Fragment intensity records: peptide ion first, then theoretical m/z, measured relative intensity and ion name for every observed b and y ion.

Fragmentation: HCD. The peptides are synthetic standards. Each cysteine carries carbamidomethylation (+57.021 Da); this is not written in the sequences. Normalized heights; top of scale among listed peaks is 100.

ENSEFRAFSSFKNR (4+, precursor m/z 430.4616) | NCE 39
417.257, 100 y3+; 175.119, 88 y1+; 289.162, 55 y2+; 564.325, 45 y4+; 651.357, 36 y5+; 738.389, 34 y6+;
630.336, 24 y10++; 282.666, 19 y4++; 326.182, 13 y5++; 420.560, 12 y10+++; 369.698, 11 y6++; 694.857, 7 y11++;
371.537, 6 y9+++; 209.132, 5 y3++; 885.458, 5 y7+; 956.495, 5 y8+; 443.233, 4 y7++; 478.751, 4 y8++;
556.802, 4 y9++; 492.585, 2 y12+++

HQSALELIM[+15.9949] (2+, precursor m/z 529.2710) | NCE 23
166.053, 100 y1+; 892.489, 95 b8+; 779.405, 73 b7+; 279.137, 35 y2+; 666.321, 25 b6+; 390.206, 17 b7++;
446.748, 10 b8++; 392.221, 9 y3+; 537.278, 7 b5+; 521.264, 3 y4+; 266.125, 2 b2+; 333.664, 2 b6++;
424.194, 1 b4+

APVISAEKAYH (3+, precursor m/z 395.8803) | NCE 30
805.384, 100 y7+; 459.738, 85 y8++; 403.196, 81 y7++; 156.077, 74 y1+; 509.272, 42 y9++; 390.177, 39 y3+;
518.272, 29 y4+; 169.097, 27 b2+; 319.140, 26 y2+; 718.352, 26 y6+; 918.468, 24 y8+; 647.315, 18 y5+;
359.680, 15 y6++; 557.798, 10 y10++; 259.640, 8 y4++; 268.166, 6 b3+; 468.282, 6 b5+; 1017.536, 5 y9+;
324.161, 3 y5++; 796.456, 3 b8+; 398.732, 2 b8++

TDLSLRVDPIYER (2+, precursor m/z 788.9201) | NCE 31
677.362, 100 y5+; 680.883, 76 y11++; 900.479, 71 b8+; 175.119, 21 y1+; 891.457, 5 y7+; 1110.615, 5 b10+;
1402.721, 5 b12+; 217.082, 3 b2+; 792.389, 3 y6+

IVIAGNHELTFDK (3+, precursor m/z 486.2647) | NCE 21
622.817, 100 y11++; 213.160, 17 b2+; 566.275, 17 y10++; 672.351, 13 y12++; 530.757, 6 y9++; 326.244, 1 b3+

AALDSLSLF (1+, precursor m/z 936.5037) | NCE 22
658.341, 100 b7+; 771.425, 93 b8+; 571.309, 83 b6+; 458.225, 40 b5+; 371.193, 13 b4+; 566.318, 10 y5+;
794.429, 9 y7+; 479.286, 8 y4+; 681.345, 6 y6+; 279.170, 3 y2+; 366.202, 3 y3+; 256.166, 2 b3+

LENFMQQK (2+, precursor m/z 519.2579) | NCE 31
795.382, 100 y6+; 147.113, 48 y1+; 243.134, 44 b2+; 403.230, 40 y3+; 398.195, 30 y6++; 534.270, 27 y4+;
681.339, 22 y5+; 275.171, 17 y2+; 924.424, 11 y7+; 357.177, 6 b3+; 891.403, 5 b7+

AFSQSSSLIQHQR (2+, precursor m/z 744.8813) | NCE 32
1055.559, 100 y9+; 568.295, 61 y4+; 968.527, 60 y8+; 881.495, 45 y7+; 681.379, 43 y5+; 635.829, 42 y11++;
219.113, 41 b2+; 440.236, 41 y3+; 1270.650, 35 y11+; 794.463, 27 y6+; 303.178, 24 y2+; 175.119, 18 y1+;
1183.618, 17 y10+; 306.145, 11 b3+; 709.363, 9 y12++; 528.283, 8 y9++; 592.313, 8 y10++; 521.235, 5 b5+;
441.251, 4 y7++; 484.767, 4 y8++; 434.203, 3 b4+; 1186.585, 3 b11+; 808.384, 2 b8+; 1314.644, 2 b12+;
921.468, 1 b9+

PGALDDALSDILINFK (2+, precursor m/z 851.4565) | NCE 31
226.119, 100 b3+; 408.224, 79 y3+; 454.230, 60 b5+; 949.535, 54 y8+; 955.437, 41 b10+; 521.308, 37 y4+;
155.081, 34 b2+; 1062.619, 34 y9+; 339.203, 33 b4+; 569.257, 32 b6+; 1068.521, 32 b11+; 1363.710, 31 y12+;
294.181, 28 y2+; 1133.656, 28 y10+; 1248.683, 28 y11+; 634.392, 27 y5+; 747.476, 23 y6+; 1181.605, 23 b12+;
640.294, 19 b7+; 147.113, 15 y1+; 753.378, 14 b8+; 862.503, 13 y7+; 1476.794, 10 y13+; 840.410, 3 b9+;
1604.853, 3 y15+

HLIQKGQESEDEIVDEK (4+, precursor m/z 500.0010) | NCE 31
490.251, 100 y4+; 633.310, 61 b11++; 391.182, 40 y3+; 697.831, 37 b12++; 251.150, 36 b2+; 276.155, 36 y2+;
603.335, 28 y5+; 147.113, 24 y1+; 492.293, 14 b4+; 364.234, 13 b3+; 575.796, 12 b10++; 245.629, 9 y4++;
511.275, 8 b9++; 467.759, 7 b8++; 302.171, 5 y5++; 732.377, 5 y6+; 403.238, 3 b7++; 620.388, 2 b5+;
934.510, 2 b8+

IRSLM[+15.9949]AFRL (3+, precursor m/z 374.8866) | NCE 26
506.309, 100 y4+; 470.309, 87 b4+; 435.271, 37 y3+; 505.284, 29 y8++; 357.224, 17 b3+; 617.344, 11 b5+;
653.344, 10 y5+; 288.203, 8 y2+; 309.176, 8 b5++; 235.658, 4 b4++; 270.192, 4 b2+; 327.176, 4 y5++;
132.102, 2 y1+; 496.279, 2 b8++; 688.381, 2 b6+; 253.658, 1 y4++

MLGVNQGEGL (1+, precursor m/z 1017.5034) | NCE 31
302.153, 100 b3+; 245.132, 53 b2+; 617.289, 50 y6+; 503.246, 47 y5+; 643.323, 41 b6+; 515.265, 33 b5+;
401.222, 27 b4+; 189.123, 17 y2+; 700.345, 12 b7+

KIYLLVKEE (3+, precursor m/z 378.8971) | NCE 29
504.266, 100 y4+; 518.334, 84 b4+; 405.198, 80 y3+; 405.250, 47 b3+; 617.350, 19 y5+; 631.418, 12 b5+;
277.103, 11 y2+; 148.060, 10 y1+; 242.186, 9 b2+; 252.637, 7 y4++; 309.179, 6 y5++

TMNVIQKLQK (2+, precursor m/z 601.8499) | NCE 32
757.493, 100 y6+; 347.138, 79 b3+; 970.604, 73 y8+; 233.095, 64 b2+; 485.806, 47 y8++; 644.409, 44 y5+;
446.207, 38 b4+; 856.561, 32 y7+; 147.113, 28 y1+; 516.350, 26 y4+; 388.255, 20 y3+; 551.326, 20 y9++;
275.171, 16 y2+; 928.528, 11 b8+; 559.291, 7 b5+; 428.784, 6 y7++; 1056.587, 6 b9+; 379.250, 5 y6++;
687.349, 4 b6+; 815.444, 3 b7+; 408.226, 1 b7++; 1101.645, 1 y9+